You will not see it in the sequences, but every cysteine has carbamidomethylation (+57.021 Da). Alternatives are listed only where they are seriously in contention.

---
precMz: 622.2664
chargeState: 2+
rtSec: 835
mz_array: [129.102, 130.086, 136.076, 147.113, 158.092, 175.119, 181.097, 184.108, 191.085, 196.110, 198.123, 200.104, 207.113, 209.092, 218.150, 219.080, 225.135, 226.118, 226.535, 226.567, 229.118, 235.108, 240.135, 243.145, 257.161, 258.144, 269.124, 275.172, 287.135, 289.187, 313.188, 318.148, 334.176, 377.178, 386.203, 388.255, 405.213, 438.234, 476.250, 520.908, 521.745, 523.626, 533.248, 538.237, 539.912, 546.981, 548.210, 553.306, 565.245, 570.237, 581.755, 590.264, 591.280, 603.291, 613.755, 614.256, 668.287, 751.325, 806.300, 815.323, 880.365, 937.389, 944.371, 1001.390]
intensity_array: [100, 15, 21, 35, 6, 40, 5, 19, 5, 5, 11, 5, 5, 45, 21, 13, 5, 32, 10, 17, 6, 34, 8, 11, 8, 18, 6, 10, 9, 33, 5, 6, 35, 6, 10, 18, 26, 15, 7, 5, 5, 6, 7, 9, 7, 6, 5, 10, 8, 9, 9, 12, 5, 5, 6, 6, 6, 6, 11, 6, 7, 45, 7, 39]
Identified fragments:
147.113  y1+
275.172  y2+
438.234  y3+
668.287  y5+
815.323  y6+
944.371  y7+
1001.390  y8+
565.245  y9++
243.145  b2+
806.300  b7+
129.102  y1-H2O+
130.086  y1-NH3+
257.161  y2-H2O+
258.144  y2-NH3+
751.325  y6-CH4SO+
880.365  y7-CH4SO+
937.389  y8-CH4SO+
533.248  y9-CH4SO++
225.135  b2-H2O+
226.118  b2-NH3+
590.264  p-CH4SO++
613.755  p-NH3++
136.076  imm Y
614.256  p-NH3++ isotope
First choice: NKGEM(ox)DDYQK
Estimated probability: 0.99
Protein match: ABC-type sugar transport system, periplasmic component (Ferpe_0452, H9UAP9) | Location: 241-250 | Observed mass: 1242.518 Da | Order not fixed by the main ion series: none

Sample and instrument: The sample originates from Fervidobacterium pennivorans DSM 9078. Recorded for this sample: strain: DSM 9078; genome: CP003260. The digest was prepared with trypsin. Spectrometer: Orbitrap Exploris 480.